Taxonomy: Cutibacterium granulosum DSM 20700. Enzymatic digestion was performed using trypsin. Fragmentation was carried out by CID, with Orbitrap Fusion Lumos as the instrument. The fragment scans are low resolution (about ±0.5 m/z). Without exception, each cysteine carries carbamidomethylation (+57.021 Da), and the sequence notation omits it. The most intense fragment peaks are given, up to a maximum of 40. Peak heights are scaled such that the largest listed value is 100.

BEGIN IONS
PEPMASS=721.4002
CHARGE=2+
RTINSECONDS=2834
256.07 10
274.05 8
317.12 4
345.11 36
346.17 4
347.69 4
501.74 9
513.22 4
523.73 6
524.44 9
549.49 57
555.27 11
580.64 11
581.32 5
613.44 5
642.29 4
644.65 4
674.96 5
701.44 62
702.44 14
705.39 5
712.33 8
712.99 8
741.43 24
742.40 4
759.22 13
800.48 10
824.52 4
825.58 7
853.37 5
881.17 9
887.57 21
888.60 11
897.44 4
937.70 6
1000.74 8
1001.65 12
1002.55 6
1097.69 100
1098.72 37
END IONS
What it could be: {"DTGAPISVPVGTVTK": "firm"}
Mods: none
Elemental formula: C63H108N16O22
Calculated mass: 1440.7824 Da
Error: +2.4 ppm
Explained intensity: 77%
Cleavages seen: 8 of 14
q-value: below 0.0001
Protein: ATP synthase subunit beta (atpD, U1F213)
Protein's organism: Cutibacterium granulosum
Measured neutral mass: 1440.786 Da
Residues whose order the peaks leave open: D1-T2, P9-V10, G11-K15
Identified fragments: 256.07 is b3-H2O; 274.05 is b3; 317.12 is a4; 345.11 is b4; 549.49 is y11(2+); 555.27 is b6; 613.44 is y13(2+); 642.29 is b7; 701.44 is y7; 702.44 is y7 iso1; 712.33 is precursor-H2O(2+); 741.43 is b8; 742.40 is b8 iso1; 800.48 is y8; 887.57 is y9; 888.60 is y9 iso1; 937.70 is b10; 1000.74 is y10; 1097.69 is y11; 1098.72 is y11 iso1